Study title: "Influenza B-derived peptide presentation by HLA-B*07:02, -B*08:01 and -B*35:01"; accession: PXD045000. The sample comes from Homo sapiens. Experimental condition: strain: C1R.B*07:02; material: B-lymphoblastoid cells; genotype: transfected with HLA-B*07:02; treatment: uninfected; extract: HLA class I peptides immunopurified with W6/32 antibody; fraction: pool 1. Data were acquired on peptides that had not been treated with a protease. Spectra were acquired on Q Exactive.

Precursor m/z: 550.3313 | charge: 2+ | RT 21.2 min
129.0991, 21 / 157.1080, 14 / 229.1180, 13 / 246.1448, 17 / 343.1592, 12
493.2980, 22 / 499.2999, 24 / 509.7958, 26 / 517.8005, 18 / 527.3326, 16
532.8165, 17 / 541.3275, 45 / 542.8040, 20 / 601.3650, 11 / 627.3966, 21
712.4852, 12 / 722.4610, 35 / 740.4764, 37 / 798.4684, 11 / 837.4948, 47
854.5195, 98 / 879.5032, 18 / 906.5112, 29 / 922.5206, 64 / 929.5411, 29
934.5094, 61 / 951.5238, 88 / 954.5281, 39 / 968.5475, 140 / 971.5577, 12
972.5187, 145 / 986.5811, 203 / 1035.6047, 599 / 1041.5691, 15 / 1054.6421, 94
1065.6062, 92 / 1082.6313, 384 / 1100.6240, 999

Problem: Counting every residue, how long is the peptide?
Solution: It has 9 residues.

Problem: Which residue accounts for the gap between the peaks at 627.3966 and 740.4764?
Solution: Gap 113.0798: leucine or isoleucine (L/I), residue mass 113.0841.

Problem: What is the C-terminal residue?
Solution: L/I, leucine or isoleucine.

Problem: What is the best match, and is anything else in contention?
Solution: KVRDKLNNL (99%)

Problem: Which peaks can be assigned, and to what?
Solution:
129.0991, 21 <?> / 157.1080, 14 <?> / 229.1180, 13 <y2-NH3> / 246.1448, 17 <y2> / 343.1592, 12 <y3-NH3>
493.2980, 22 <?> / 499.2999, 24 <b4> / 509.7958, 26 <?> / 517.8005, 18 <?> / 527.3326, 16 <?>
532.8165, 17 <?> / 541.3275, 45 <precursor-H2O++> / 542.8040, 20 <?> / 601.3650, 11 <y5> / 627.3966, 21 <b5>
712.4852, 12 <a6> / 722.4610, 35 <b6-H2O> / 740.4764, 37 <b6> / 798.4684, 11 <?> / 837.4948, 47 <b7-NH3>
854.5195, 98 <b7> / 879.5032, 18 <?> / 906.5112, 29 <?> / 922.5206, 64 <?> / 929.5411, 29 <?>
934.5094, 61 <?> / 951.5238, 88 <b8-NH3> / 954.5281, 39 <y8-NH3> / 968.5475, 140 <b8> / 971.5577, 12 <y8>
972.5187, 145 <?> / 986.5811, 203 <?> / 1035.6047, 599 <?> / 1041.5691, 15 <?> / 1054.6421, 94 <?>
1065.6062, 92 <?> / 1082.6313, 384 <?> / 1100.6240, 999 <?>

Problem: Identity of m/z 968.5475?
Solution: For m/z 968.5475, the assignment is b8: the first 8 residues (KVRDKLNN), charge 1+.

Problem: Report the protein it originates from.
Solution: Small ribosomal subunit protein eS25 (RPS25, P62851), residues 39 to 47.

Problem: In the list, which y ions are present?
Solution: y2, y5 and y8.

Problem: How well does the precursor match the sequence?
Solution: The mass error is -2.6 ppm, as the calculated m/z is 550.3327.